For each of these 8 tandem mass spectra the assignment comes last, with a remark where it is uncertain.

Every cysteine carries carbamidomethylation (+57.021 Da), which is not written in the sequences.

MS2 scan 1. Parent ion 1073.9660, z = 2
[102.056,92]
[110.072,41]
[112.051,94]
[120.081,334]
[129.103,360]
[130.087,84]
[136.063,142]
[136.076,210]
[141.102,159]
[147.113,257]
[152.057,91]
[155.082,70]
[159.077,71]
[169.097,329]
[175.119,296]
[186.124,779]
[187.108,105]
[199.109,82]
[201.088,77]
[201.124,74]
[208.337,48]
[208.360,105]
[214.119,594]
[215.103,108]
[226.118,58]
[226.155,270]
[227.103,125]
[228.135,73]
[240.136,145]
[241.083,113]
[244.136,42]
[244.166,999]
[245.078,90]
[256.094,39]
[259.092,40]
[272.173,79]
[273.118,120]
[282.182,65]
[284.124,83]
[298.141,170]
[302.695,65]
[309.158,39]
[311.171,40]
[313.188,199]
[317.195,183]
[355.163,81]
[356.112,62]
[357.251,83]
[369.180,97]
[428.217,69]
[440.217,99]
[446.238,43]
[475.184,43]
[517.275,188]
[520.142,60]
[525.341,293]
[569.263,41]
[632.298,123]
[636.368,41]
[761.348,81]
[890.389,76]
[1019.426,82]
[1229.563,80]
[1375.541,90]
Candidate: NVVDSAYAFS[+79.9663]DEDEPAIPK
Match confidence: good
What each peak is:
[102.056,92] (Imm-E)
[110.072,41] (unassigned)
[112.051,94] (unassigned)
[120.081,334] (Imm-F)
[129.103,360] (y1-18)
[130.087,84] (y1-17)
[136.063,142] (unassigned)
[136.076,210] (Imm-Y)
[141.102,159] (PA-28 internal)
[147.113,257] (y1)
[152.057,91] (unassigned)
[155.082,70] (unassigned)
[159.077,71] (SA internal)
[169.097,329] (PA internal)
[175.119,296] (unassigned)
[186.124,779] (a2)
[187.108,105] (VD-28 internal)
[199.109,82] (EP-28 internal)
[201.088,77] (unassigned)
[201.124,74] (unassigned)
[208.337,48] (unassigned)
[208.360,105] (unassigned)
[214.119,594] (b2)
[215.103,108] (VD internal)
[226.118,58] (unassigned)
[226.155,270] (y2-18)
[227.103,125] (EP internal)
[228.135,73] (unassigned)
[240.136,145] (unassigned)
[241.083,113] (unassigned)
[244.136,42] (unassigned)
[244.166,999] (y2)
[245.078,90] (DE internal)
[256.094,39] (unassigned)
[259.092,40] (unassigned)
[272.173,79] (unassigned)
[273.118,120] (unassigned)
[282.182,65] (PAI internal)
[284.124,83] (unassigned)
[298.141,170] (EPA internal)
[302.695,65] (unassigned)
[309.158,39] (unassigned)
[311.171,40] (unassigned)
[313.188,199] (b3)
[317.195,183] (unassigned)
[355.163,81] (unassigned)
[356.112,62] (unassigned)
[357.251,83] (y3)
[369.180,97] (unassigned)
[428.217,69] (b4)
[440.217,99] (unassigned)
[446.238,43] (unassigned)
[475.184,43] (unassigned)
[517.275,188] (unassigned)
[520.142,60] (unassigned)
[525.341,293] (y5)
[569.263,41] (b6-17)
[632.298,123] (unassigned)
[636.368,41] (y6-18)
[761.348,81] (unassigned)
[890.389,76] (unassigned)
[1019.426,82] (unassigned)
[1229.563,80] (y11-98)
[1375.541,90] (unassigned)

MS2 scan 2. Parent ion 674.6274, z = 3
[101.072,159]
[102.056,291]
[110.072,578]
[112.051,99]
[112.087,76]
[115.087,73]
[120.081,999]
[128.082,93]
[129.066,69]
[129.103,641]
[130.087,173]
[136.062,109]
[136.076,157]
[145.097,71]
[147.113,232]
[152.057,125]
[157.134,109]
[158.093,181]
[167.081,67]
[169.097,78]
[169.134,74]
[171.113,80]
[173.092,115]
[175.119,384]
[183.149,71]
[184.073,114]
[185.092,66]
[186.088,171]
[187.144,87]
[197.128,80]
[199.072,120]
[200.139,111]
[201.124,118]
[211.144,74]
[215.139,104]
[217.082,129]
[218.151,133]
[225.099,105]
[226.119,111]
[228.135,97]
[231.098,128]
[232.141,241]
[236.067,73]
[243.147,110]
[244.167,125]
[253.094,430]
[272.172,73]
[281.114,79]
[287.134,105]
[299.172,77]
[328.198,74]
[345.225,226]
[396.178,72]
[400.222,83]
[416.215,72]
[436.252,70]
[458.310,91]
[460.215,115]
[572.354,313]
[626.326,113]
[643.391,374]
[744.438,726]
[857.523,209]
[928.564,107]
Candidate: DHSNSIHES[+79.9663]SQGVQAFAK
Match confidence: tentative
Competing matches: DHSNSIHESS[+79.9663]QGVQAFAK [speculative]; DHS[+79.9663]NSIHESSQGVQAFAK [speculative]; DHSNS[+79.9663]IHESSQGVQAFAK [speculative]
The peaks do not settle the modification site.
What each peak is for the leading candidate:
[101.072,159] (Imm-Q)
[102.056,291] (Imm-E)
[110.072,578] (Imm-H)
[112.051,99] (unassigned)
[112.087,76] (unassigned)
[115.087,73] (unassigned)
[120.081,999] (Imm-F)
[128.082,93] (unassigned)
[129.066,69] (unassigned)
[129.103,641] (y1-18)
[130.087,173] (y1-17)
[136.062,109] (unassigned)
[136.076,157] (unassigned)
[145.097,71] (unassigned)
[147.113,232] (y1)
[152.057,125] (unassigned)
[157.134,109] (unassigned)
[158.093,181] (unassigned)
[167.081,67] (unassigned)
[169.097,78] (unassigned)
[169.134,74] (unassigned)
[171.113,80] (unassigned)
[173.092,115] (unassigned)
[175.119,384] (unassigned)
[183.149,71] (unassigned)
[184.073,114] (unassigned)
[185.092,66] (unassigned)
[186.088,171] (unassigned)
[187.144,87] (unassigned)
[197.128,80] (unassigned)
[199.072,120] (unassigned)
[200.139,111] (y2-18)
[201.124,118] (y2-17)
[211.144,74] (unassigned)
[215.139,104] (unassigned)
[217.082,129] (unassigned)
[218.151,133] (y2)
[225.099,105] (a2)
[226.119,111] (unassigned)
[228.135,97] (unassigned)
[231.098,128] (unassigned)
[232.141,241] (unassigned)
[236.067,73] (unassigned)
[243.147,110] (unassigned)
[244.167,125] (unassigned)
[253.094,430] (b2)
[272.172,73] (unassigned)
[281.114,79] (unassigned)
[287.134,105] (unassigned)
[299.172,77] (VQA internal)
[328.198,74] (unassigned)
[345.225,226] (unassigned)
[396.178,72] (b7^2+)
[400.222,83] (unassigned)
[416.215,72] (unassigned)
[436.252,70] (y4)
[458.310,91] (unassigned)
[460.215,115] (unassigned)
[572.354,313] (unassigned)
[626.326,113] (unassigned)
[643.391,374] (unassigned)
[744.438,726] (unassigned)
[857.523,209] (unassigned)
[928.564,107] (unassigned)

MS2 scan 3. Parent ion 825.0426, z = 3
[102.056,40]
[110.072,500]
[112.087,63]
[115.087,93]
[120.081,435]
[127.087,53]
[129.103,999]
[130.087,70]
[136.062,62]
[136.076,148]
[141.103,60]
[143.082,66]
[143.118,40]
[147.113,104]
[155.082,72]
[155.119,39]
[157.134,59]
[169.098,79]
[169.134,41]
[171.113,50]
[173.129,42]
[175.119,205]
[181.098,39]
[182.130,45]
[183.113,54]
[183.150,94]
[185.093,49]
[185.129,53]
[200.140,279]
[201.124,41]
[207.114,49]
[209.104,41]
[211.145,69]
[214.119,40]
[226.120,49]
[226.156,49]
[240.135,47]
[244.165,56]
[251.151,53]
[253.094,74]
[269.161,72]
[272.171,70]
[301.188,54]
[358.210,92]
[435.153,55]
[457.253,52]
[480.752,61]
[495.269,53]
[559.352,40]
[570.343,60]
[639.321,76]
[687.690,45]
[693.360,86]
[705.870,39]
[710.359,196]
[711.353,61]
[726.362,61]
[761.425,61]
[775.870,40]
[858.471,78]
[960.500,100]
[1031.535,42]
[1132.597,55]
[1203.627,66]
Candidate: AKSYSDFY[+79.9663]DIATAHLAGSHGGPK
Match confidence: speculative
Competing matches: AKS[+79.9663]YSDFYDIATAHLAGSHGGPK [speculative]; AKSYS[+79.9663]DFYDIATAHLAGSHGGPK [speculative]; AKSY[+79.9663]SDFYDIATAHLAGSHGGPK [speculative]
The peaks do not settle the modification site.
What each peak is for the leading candidate:
[102.056,40] (unassigned)
[110.072,500] (Imm-H)
[112.087,63] (unassigned)
[115.087,93] (unassigned)
[120.081,435] (Imm-F)
[127.087,53] (GP-28 internal)
[129.103,999] (y1-18)
[130.087,70] (y1-17)
[136.062,62] (unassigned)
[136.076,148] (Imm-Y)
[141.103,60] (unassigned)
[143.082,66] (unassigned)
[143.118,40] (unassigned)
[147.113,104] (y1)
[155.082,72] (GP internal)
[155.119,39] (unassigned)
[157.134,59] (IA-28 internal)
[169.098,79] (unassigned)
[169.134,41] (unassigned)
[171.113,50] (unassigned)
[173.129,42] (unassigned)
[175.119,205] (unassigned)
[181.098,39] (unassigned)
[182.130,45] (b2-18)
[183.113,54] (b2-17)
[183.150,94] (unassigned)
[185.093,49] (unassigned)
[185.129,53] (IA internal)
[200.140,279] (b2)
[201.124,41] (unassigned)
[207.114,49] (unassigned)
[209.104,41] (AH internal)
[211.145,69] (unassigned)
[214.119,40] (unassigned)
[226.120,49] (unassigned)
[226.156,49] (y2-18)
[240.135,47] (unassigned)
[244.165,56] (y2)
[251.151,53] (HL internal)
[253.094,74] (unassigned)
[269.161,72] (b3-18)
[272.171,70] (unassigned)
[301.188,54] (y3)
[358.210,92] (y4)
[435.153,55] (unassigned)
[457.253,52] (unassigned)
[480.752,61] (y10^2+)
[495.269,53] (y5)
[559.352,40] (unassigned)
[570.343,60] (unassigned)
[639.321,76] (y7)
[687.690,45] (unassigned)
[693.360,86] (unassigned)
[705.870,39] (unassigned)
[710.359,196] (y8)
[711.353,61] (unassigned)
[726.362,61] (unassigned)
[761.425,61] (unassigned)
[775.870,40] (unassigned)
[858.471,78] (unassigned)
[960.500,100] (y10)
[1031.535,42] (y11)
[1132.597,55] (y12)
[1203.627,66] (y13)

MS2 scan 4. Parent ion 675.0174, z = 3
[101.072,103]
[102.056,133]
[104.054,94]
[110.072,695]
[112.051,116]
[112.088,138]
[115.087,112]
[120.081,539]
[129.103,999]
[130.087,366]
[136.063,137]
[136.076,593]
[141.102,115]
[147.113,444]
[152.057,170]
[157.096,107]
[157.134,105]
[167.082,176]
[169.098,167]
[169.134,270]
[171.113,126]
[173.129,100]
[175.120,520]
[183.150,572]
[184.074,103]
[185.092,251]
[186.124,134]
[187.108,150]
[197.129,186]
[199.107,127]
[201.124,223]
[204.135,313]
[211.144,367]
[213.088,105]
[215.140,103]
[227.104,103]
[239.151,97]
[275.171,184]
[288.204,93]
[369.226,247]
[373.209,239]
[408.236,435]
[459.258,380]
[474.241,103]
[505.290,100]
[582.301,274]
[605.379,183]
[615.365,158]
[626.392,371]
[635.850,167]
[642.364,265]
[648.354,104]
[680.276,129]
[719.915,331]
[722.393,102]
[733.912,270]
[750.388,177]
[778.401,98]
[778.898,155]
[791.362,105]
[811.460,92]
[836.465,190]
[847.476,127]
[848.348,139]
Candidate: RSYS[+79.9663]VTDRLPLPVPSAGK
Match confidence: tentative
Competing matches: RS[+79.9663]YSVTDRLPLPVPSAGK [speculative]; RSYSVT[+79.9663]DRLPLPVPSAGK [speculative]
The peaks do not settle the modification site.
What each peak is for the leading candidate:
[101.072,103] (unassigned)
[102.056,133] (unassigned)
[104.054,94] (unassigned)
[110.072,695] (unassigned)
[112.051,116] (unassigned)
[112.088,138] (Imm-R-17)
[115.087,112] (unassigned)
[120.081,539] (unassigned)
[129.103,999] (y1-18)
[130.087,366] (y1-17)
[136.063,137] (unassigned)
[136.076,593] (Imm-Y)
[141.102,115] (unassigned)
[147.113,444] (y1)
[152.057,170] (unassigned)
[157.096,107] (unassigned)
[157.134,105] (unassigned)
[167.082,176] (unassigned)
[169.098,167] (unassigned)
[169.134,270] (unassigned)
[171.113,126] (unassigned)
[173.129,100] (unassigned)
[175.120,520] (unassigned)
[183.150,572] (unassigned)
[184.074,103] (unassigned)
[185.092,251] (unassigned)
[186.124,134] (y2-18)
[187.108,150] (y2-17)
[197.129,186] (unassigned)
[199.107,127] (unassigned)
[201.124,223] (unassigned)
[204.135,313] (y2)
[211.144,367] (unassigned)
[213.088,105] (unassigned)
[215.140,103] (unassigned)
[227.104,103] (unassigned)
[239.151,97] (unassigned)
[275.171,184] (y3)
[288.204,93] (unassigned)
[369.226,247] (unassigned)
[373.209,239] (unassigned)
[408.236,435] (unassigned)
[459.258,380] (y5)
[474.241,103] (b8-98^2+)
[505.290,100] (unassigned)
[582.301,274] (unassigned)
[605.379,183] (unassigned)
[615.365,158] (unassigned)
[626.392,371] (unassigned)
[635.850,167] (b11-98^2+)
[642.364,265] (precursor-98^3+)
[648.354,104] (unassigned)
[680.276,129] (unassigned)
[719.915,331] (unassigned)
[722.393,102] (unassigned)
[733.912,270] (b13-98^2+)
[750.388,177] (unassigned)
[778.401,98] (unassigned)
[778.898,155] (unassigned)
[791.362,105] (b7-98)
[811.460,92] (unassigned)
[836.465,190] (unassigned)
[847.476,127] (unassigned)
[848.348,139] (unassigned)

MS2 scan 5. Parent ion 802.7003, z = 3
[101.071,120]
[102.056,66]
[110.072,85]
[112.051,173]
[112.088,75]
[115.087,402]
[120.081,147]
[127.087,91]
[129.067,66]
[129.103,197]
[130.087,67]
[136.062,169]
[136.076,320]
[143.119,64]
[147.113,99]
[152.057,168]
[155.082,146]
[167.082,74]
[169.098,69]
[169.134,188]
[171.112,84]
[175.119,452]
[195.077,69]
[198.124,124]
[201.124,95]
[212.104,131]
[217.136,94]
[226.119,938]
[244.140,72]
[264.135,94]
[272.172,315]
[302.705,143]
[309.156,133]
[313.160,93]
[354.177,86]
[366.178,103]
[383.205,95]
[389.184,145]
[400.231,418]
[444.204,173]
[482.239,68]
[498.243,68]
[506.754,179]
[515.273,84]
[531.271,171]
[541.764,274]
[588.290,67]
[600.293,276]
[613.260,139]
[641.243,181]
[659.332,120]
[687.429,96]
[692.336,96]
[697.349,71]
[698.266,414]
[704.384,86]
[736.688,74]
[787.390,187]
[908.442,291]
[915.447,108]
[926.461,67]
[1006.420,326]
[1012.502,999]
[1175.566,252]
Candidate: RSS[+79.9663]MVGPPNPQYPQQQMPQR
Match confidence: fair
Competing matches: RS[+79.9663]SMVGPPNPQYPQQQMPQR [speculative]
The peaks do not settle the modification site.
What each peak is for the leading candidate:
[101.071,120] (Imm-Q)
[102.056,66] (unassigned)
[110.072,85] (unassigned)
[112.051,173] (unassigned)
[112.088,75] (Imm-R-17)
[115.087,402] (unassigned)
[120.081,147] (unassigned)
[127.087,91] (GP-28 internal)
[129.067,66] (unassigned)
[129.103,197] (unassigned)
[130.087,67] (unassigned)
[136.062,169] (unassigned)
[136.076,320] (Imm-Y)
[143.119,64] (unassigned)
[147.113,99] (unassigned)
[152.057,168] (unassigned)
[155.082,146] (GP internal)
[167.082,74] (unassigned)
[169.098,69] (unassigned)
[169.134,188] (unassigned)
[171.112,84] (unassigned)
[175.119,452] (y1)
[195.077,69] (unassigned)
[198.124,124] (PQ-28 internal)
[201.124,95] (unassigned)
[212.104,131] (PN internal)
[217.136,94] (unassigned)
[226.119,938] (PQ internal)
[244.140,72] (b2)
[264.135,94] (unassigned)
[272.172,315] (unassigned)
[302.705,143] (unassigned)
[309.156,133] (PPN internal)
[313.160,93] (b3-98)
[354.177,86] (PQQ internal)
[366.178,103] (GPPN internal)
[383.205,95] (y3-17)
[389.184,145] (PQY internal)
[400.231,418] (y3)
[444.204,173] (b4-98)
[482.239,68] (PQQQ internal)
[498.243,68] (y8-17^2+)
[506.754,179] (y8^2+)
[515.273,84] (unassigned)
[531.271,171] (y4)
[541.764,274] (unassigned)
[588.290,67] (y9^2+)
[600.293,276] (b6-98)
[613.260,139] (unassigned)
[641.243,181] (b5)
[659.332,120] (y5)
[687.429,96] (unassigned)
[692.336,96] (unassigned)
[697.349,71] (b7-98)
[698.266,414] (b6)
[704.384,86] (unassigned)
[736.688,74] (unassigned)
[787.390,187] (y6)
[908.442,291] (b9-98)
[915.447,108] (y7)
[926.461,67] (unassigned)
[1006.420,326] (b9)
[1012.502,999] (y8)
[1175.566,252] (y9)

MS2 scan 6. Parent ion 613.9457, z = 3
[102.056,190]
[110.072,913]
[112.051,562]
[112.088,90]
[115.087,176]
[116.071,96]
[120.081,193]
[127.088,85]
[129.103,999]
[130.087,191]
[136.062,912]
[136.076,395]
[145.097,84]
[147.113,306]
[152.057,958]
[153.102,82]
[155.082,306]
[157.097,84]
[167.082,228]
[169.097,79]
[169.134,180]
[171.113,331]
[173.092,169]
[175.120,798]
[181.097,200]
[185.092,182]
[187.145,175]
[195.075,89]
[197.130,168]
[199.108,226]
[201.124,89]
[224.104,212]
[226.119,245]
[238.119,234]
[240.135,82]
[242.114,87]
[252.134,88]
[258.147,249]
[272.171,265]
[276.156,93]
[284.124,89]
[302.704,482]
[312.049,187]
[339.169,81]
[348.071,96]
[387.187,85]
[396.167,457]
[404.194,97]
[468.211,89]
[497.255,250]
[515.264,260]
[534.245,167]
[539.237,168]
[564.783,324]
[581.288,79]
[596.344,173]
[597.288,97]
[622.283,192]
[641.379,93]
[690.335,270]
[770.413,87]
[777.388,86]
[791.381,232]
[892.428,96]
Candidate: ATS[+79.9663]PTAELPTTGVEEEK
Match confidence: good
Competing matches: ATSPT[+79.9663]AELPTTGVEEEK [speculative]
The peaks do not settle the modification site.
What each peak is for the leading candidate:
[102.056,190] (Imm-E)
[110.072,913] (unassigned)
[112.051,562] (unassigned)
[112.088,90] (unassigned)
[115.087,176] (unassigned)
[116.071,96] (unassigned)
[120.081,193] (unassigned)
[127.088,85] (unassigned)
[129.103,999] (y1-18)
[130.087,191] (y1-17)
[136.062,912] (unassigned)
[136.076,395] (unassigned)
[145.097,84] (a2)
[147.113,306] (y1)
[152.057,958] (unassigned)
[153.102,82] (unassigned)
[155.082,306] (b2-18)
[157.097,84] (unassigned)
[167.082,228] (unassigned)
[169.097,79] (unassigned)
[169.134,180] (unassigned)
[171.113,331] (unassigned)
[173.092,169] (b2)
[175.120,798] (unassigned)
[181.097,200] (unassigned)
[185.092,182] (unassigned)
[187.145,175] (unassigned)
[195.075,89] (unassigned)
[197.130,168] (unassigned)
[199.108,226] (unassigned)
[201.124,89] (unassigned)
[224.104,212] (unassigned)
[226.119,245] (unassigned)
[238.119,234] (unassigned)
[240.135,82] (unassigned)
[242.114,87] (b3-98)
[252.134,88] (unassigned)
[258.147,249] (y2-18)
[272.171,265] (unassigned)
[276.156,93] (y2)
[284.124,89] (unassigned)
[302.704,482] (unassigned)
[312.049,187] (unassigned)
[339.169,81] (b4-98)
[348.071,96] (unassigned)
[387.187,85] (y3-18)
[396.167,457] (unassigned)
[404.194,97] (unassigned)
[468.211,89] (unassigned)
[497.255,250] (unassigned)
[515.264,260] (unassigned)
[534.245,167] (y4)
[539.237,168] (unassigned)
[564.783,324] (unassigned)
[581.288,79] (precursor-98^3+)
[596.344,173] (unassigned)
[597.288,97] (unassigned)
[622.283,192] (unassigned)
[641.379,93] (unassigned)
[690.335,270] (y6)
[770.413,87] (unassigned)
[777.388,86] (unassigned)
[791.381,232] (y7)
[892.428,96] (y8)

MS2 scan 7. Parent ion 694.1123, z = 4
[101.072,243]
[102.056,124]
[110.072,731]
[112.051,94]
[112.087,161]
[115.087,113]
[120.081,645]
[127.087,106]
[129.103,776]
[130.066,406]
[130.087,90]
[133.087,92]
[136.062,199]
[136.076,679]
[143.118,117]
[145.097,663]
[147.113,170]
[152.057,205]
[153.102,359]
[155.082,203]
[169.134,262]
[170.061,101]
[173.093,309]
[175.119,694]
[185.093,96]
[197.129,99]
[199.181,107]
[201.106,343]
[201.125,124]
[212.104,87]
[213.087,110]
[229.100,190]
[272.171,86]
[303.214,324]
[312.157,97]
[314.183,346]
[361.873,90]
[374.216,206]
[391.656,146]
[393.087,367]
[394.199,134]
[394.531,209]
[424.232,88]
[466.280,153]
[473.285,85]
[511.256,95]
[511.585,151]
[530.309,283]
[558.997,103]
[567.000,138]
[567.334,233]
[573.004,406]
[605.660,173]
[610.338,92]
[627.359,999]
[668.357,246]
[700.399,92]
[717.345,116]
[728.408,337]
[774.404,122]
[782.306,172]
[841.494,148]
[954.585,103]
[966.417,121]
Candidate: TAPMPGPHRS[+79.9663]PTKPNGILLTPGVGAAR
Match confidence: fair
Competing matches: TAPMPGPHRSPT[+79.9663]KPNGILLTPGVGAAR [speculative]
The peaks do not settle the modification site.
What each peak is for the leading candidate:
[101.072,243] (unassigned)
[102.056,124] (unassigned)
[110.072,731] (Imm-H)
[112.051,94] (unassigned)
[112.087,161] (Imm-R-17)
[115.087,113] (unassigned)
[120.081,645] (unassigned)
[127.087,106] (unassigned)
[129.103,776] (unassigned)
[130.066,406] (unassigned)
[130.087,90] (unassigned)
[133.087,92] (unassigned)
[136.062,199] (unassigned)
[136.076,679] (unassigned)
[143.118,117] (unassigned)
[145.097,663] (a2)
[147.113,170] (unassigned)
[152.057,205] (unassigned)
[153.102,359] (unassigned)
[155.082,203] (b2-18)
[169.134,262] (unassigned)
[170.061,101] (unassigned)
[173.093,309] (b2)
[175.119,694] (y1)
[185.093,96] (unassigned)
[197.129,99] (unassigned)
[199.181,107] (unassigned)
[201.106,343] (unassigned)
[201.125,124] (unassigned)
[212.104,87] (unassigned)
[213.087,110] (unassigned)
[229.100,190] (unassigned)
[272.171,86] (unassigned)
[303.214,324] (unassigned)
[312.157,97] (unassigned)
[314.183,346] (y7^2+)
[361.873,90] (unassigned)
[374.216,206] (y4)
[391.656,146] (unassigned)
[393.087,367] (unassigned)
[394.199,134] (unassigned)
[394.531,209] (unassigned)
[424.232,88] (unassigned)
[466.280,153] (unassigned)
[473.285,85] (y5)
[511.256,95] (unassigned)
[511.585,151] (unassigned)
[530.309,283] (y6)
[558.997,103] (unassigned)
[567.000,138] (unassigned)
[567.334,233] (unassigned)
[573.004,406] (unassigned)
[605.660,173] (unassigned)
[610.338,92] (unassigned)
[627.359,999] (y7)
[668.357,246] (unassigned)
[700.399,92] (unassigned)
[717.345,116] (unassigned)
[728.408,337] (y8)
[774.404,122] (unassigned)
[782.306,172] (unassigned)
[841.494,148] (y9)
[954.585,103] (y10)
[966.417,121] (unassigned)

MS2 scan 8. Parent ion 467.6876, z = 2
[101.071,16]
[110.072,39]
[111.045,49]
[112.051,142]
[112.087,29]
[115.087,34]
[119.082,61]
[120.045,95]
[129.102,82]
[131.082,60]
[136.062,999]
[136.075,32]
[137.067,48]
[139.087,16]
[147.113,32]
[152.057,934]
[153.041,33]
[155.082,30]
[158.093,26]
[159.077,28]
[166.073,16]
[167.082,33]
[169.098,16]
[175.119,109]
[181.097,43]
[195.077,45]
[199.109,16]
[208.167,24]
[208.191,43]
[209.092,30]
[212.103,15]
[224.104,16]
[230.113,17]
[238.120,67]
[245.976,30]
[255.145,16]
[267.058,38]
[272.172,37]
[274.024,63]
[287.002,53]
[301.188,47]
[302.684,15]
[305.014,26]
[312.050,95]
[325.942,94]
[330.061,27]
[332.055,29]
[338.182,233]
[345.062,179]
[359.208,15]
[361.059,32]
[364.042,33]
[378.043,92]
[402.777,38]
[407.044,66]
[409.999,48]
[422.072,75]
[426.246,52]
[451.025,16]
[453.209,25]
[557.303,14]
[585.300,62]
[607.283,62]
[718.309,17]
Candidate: TQT[+79.9663]ADYR
Match confidence: fair
Competing matches: T[+79.9663]QTADYR [speculative]
The peaks do not settle the modification site.
What each peak is for the leading candidate:
[101.071,16] (Imm-Q)
[110.072,39] (unassigned)
[111.045,49] (unassigned)
[112.051,142] (unassigned)
[112.087,29] (Imm-R-17)
[115.087,34] (unassigned)
[119.082,61] (unassigned)
[120.045,95] (unassigned)
[129.102,82] (unassigned)
[131.082,60] (unassigned)
[136.062,999] (unassigned)
[136.075,32] (Imm-Y)
[137.067,48] (unassigned)
[139.087,16] (unassigned)
[147.113,32] (unassigned)
[152.057,934] (unassigned)
[153.041,33] (unassigned)
[155.082,30] (unassigned)
[158.093,26] (y1-17)
[159.077,28] (unassigned)
[166.073,16] (unassigned)
[167.082,33] (unassigned)
[169.098,16] (unassigned)
[175.119,109] (y1)
[181.097,43] (unassigned)
[195.077,45] (unassigned)
[199.109,16] (unassigned)
[208.167,24] (unassigned)
[208.191,43] (unassigned)
[209.092,30] (unassigned)
[212.103,15] (b2-18)
[224.104,16] (unassigned)
[230.113,17] (b2)
[238.120,67] (unassigned)
[245.976,30] (unassigned)
[255.145,16] (unassigned)
[267.058,38] (unassigned)
[272.172,37] (unassigned)
[274.024,63] (unassigned)
[287.002,53] (unassigned)
[301.188,47] (unassigned)
[302.684,15] (unassigned)
[305.014,26] (unassigned)
[312.050,95] (unassigned)
[325.942,94] (unassigned)
[330.061,27] (unassigned)
[332.055,29] (unassigned)
[338.182,233] (y2)
[345.062,179] (unassigned)
[359.208,15] (unassigned)
[361.059,32] (unassigned)
[364.042,33] (unassigned)
[378.043,92] (unassigned)
[402.777,38] (unassigned)
[407.044,66] (unassigned)
[409.999,48] (unassigned)
[422.072,75] (unassigned)
[426.246,52] (unassigned)
[451.025,16] (unassigned)
[453.209,25] (y3)
[557.303,14] (unassigned)
[585.300,62] (unassigned)
[607.283,62] (y5-98)
[718.309,17] (unassigned)

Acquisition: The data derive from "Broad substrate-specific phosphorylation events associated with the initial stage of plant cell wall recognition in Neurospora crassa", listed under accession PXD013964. Species: Neurospora crassa. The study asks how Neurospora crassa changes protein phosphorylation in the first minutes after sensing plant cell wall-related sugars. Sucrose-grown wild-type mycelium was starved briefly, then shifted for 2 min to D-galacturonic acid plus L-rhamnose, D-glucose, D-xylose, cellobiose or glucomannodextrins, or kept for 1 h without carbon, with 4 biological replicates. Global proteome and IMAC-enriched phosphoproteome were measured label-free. Cleaved with trypsin. The instrument in this experiment was Q Exactive.